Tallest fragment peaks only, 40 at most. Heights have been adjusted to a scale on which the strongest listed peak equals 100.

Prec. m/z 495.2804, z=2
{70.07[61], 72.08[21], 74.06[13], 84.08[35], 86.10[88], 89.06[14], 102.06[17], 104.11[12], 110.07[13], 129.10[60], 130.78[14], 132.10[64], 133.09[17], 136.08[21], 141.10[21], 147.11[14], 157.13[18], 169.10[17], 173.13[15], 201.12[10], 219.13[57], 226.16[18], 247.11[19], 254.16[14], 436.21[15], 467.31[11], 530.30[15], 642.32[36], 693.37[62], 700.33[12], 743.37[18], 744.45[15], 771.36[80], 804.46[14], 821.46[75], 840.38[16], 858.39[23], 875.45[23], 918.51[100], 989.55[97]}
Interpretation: APKYGRGQL [near certain]
Mods: none; Molecular formula: C44H72N14O12; Cleavages seen: 5 of 8; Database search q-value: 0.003; Taxon: Homo sapiens; Observed mass: 988.546 Da; Order taken from the database: G5-Q8
Fragment matches:
{70.07[61] = immonium P, 72.08[21] = unknown, 74.06[13] = unknown, 84.08[35] = immonium K-NH3, 86.10[88] = immonium L/I, 89.06[14] = unknown, 102.06[17] = unknown, 104.11[12] = unknown, 110.07[13] = unknown, 129.10[60] = unknown, 130.78[14] = unknown, 132.10[64] = y1, 133.09[17] = unknown, 136.08[21] = immonium Y, 141.10[21] = a2, 147.11[14] = unknown, 157.13[18] = unknown, 169.10[17] = b2, 173.13[15] = unknown, 201.12[10] = unknown, 219.13[57] = unknown, 226.16[18] = internal PK, 247.11[19] = unknown, 254.16[14] = unknown, 436.21[15] = unknown, 467.31[11] = unknown, 530.30[15] = y5, 642.32[36] = unknown, 693.37[62] = y6, 700.33[12] = unknown, 743.37[18] = unknown, 744.45[15] = unknown, 771.36[80] = unknown, 804.46[14] = unknown, 821.46[75] = y7, 840.38[16] = unknown, 858.39[23] = unknown, 875.45[23] = unknown, 918.51[100] = y8, 989.55[97] = parent}

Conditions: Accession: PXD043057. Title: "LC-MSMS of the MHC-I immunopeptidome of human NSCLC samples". The analysed material came from Homo sapiens. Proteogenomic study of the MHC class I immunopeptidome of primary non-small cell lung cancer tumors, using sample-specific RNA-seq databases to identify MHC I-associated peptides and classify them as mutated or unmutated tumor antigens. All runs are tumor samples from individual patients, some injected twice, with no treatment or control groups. No digest: the peptides were measured without adding a protease. Acquisition was done on orbitrap.